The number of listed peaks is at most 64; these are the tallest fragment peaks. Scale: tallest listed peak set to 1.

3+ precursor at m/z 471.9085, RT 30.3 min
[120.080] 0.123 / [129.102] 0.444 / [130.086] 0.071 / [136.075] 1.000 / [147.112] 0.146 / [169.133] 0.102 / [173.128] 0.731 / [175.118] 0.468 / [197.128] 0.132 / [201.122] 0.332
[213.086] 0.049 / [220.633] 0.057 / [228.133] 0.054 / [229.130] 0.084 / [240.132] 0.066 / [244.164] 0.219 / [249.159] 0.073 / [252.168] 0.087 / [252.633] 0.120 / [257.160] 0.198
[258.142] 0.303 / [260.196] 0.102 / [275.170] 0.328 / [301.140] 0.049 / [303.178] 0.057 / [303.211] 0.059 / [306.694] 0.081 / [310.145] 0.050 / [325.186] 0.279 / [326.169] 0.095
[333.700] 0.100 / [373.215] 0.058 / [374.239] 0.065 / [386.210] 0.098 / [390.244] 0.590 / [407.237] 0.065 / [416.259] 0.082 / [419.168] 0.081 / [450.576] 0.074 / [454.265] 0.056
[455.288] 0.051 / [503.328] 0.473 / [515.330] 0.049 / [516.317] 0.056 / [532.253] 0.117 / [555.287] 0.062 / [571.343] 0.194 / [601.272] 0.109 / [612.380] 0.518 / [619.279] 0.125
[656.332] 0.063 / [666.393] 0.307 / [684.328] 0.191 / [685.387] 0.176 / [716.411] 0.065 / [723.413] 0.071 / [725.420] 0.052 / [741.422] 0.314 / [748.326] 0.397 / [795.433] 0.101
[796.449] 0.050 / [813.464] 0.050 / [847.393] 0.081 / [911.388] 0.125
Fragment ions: Imm-Y (136.075); y3 (390.244); y4 (503.328); y1 (175.118); b6 (748.326); y5 (666.393); y5-NH3²⁺ (325.186); b6-CH4SO (684.328); b5 (619.279); b7 (911.388); b4 (532.253); b5-H2O (601.272); y6 (795.433); y5²⁺ (333.700); y4²⁺ (252.168); b3 (419.168); b7-CH4SO (847.393); prec-CH4SO³⁺ (450.576); b5-CH4SO (555.287); y2 (303.211); y3-NH3 (373.215); b5²⁺ (310.145); b5-H2O²⁺ (301.140)
Candidate: M[Oxidation]RDISEYLSKR [0.99]
Error: -3.2 ppm
Explained intensity: 45%
Bond coverage: 8 of 10
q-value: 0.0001
Measured neutral mass: 1412.704 Da
Order not fixed by the main ion series: M1-D3
Another precursor seems to contribute: TVEPVLQR (2+, m/z 471.27): b2 (201.122); y2 (303.178); y3 (416.259); y4 (515.330); y5 (612.380); y6 (741.422)

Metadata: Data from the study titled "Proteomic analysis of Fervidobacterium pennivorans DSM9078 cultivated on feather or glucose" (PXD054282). Taxonomy: Fervidobacterium pennivorans DSM 9078. Experimental condition: strain: DSM 9078; genome: CP003260. Digestion enzyme: trypsin. Measured on Orbitrap Exploris 480.